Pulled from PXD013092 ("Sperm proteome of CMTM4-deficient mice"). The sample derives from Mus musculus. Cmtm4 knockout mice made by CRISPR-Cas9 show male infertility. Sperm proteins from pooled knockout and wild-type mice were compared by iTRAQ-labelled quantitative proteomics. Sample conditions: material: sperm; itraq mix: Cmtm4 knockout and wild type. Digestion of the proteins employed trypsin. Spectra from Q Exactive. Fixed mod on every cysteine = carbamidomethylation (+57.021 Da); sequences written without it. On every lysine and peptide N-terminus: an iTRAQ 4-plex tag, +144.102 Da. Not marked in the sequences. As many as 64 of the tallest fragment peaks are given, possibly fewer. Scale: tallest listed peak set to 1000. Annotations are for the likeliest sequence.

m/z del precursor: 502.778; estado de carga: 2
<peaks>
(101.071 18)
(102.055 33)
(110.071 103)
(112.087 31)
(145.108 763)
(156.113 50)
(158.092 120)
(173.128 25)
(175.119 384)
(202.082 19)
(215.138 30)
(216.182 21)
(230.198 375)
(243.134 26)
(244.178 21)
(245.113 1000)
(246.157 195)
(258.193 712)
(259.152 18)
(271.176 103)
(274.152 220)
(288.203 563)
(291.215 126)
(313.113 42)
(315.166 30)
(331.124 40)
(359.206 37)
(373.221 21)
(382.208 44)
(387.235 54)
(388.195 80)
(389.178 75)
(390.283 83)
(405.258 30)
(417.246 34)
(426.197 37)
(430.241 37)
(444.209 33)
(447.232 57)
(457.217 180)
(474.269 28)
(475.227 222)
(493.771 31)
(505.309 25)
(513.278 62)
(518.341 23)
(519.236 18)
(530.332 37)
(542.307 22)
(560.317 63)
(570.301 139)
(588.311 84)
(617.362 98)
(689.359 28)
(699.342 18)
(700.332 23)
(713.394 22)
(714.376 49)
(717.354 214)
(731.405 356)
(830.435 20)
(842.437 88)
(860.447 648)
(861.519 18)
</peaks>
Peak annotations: 175.119 y1; 288.203 y2; 417.246 y3; 530.332 y4; 617.362 y5; 731.405 y6; 274.152 b1; 388.195 b2; 475.227 b3; 588.311 b4; 717.354 b5; 830.435 b6; 158.092 y1-17; 271.176 y2-17; 713.394 y6-18; 714.376 y6-17; 457.217 b3-18; 570.301 b4-18; 699.342 b5-18; 700.332 b5-17; 246.157 a1; 447.232 a3; 560.317 a4; 689.359 a5; 493.771 p-18^2; 315.166 int. NSI; 444.209 int. NSIE; 102.055 imm E; 112.087 imm R-17; 145.108 intact tag
Plausible peptides: {"ENSIELR": "firm"}
PTMs: only the fixed ones | Formula: C39[13C]3H73N12[15N]O15 | Theoretical neutral mass: 1003.5420 Da | Explained intensity: 52% | Bonds covered: 6 of 6 | Order not shown by the fragments: none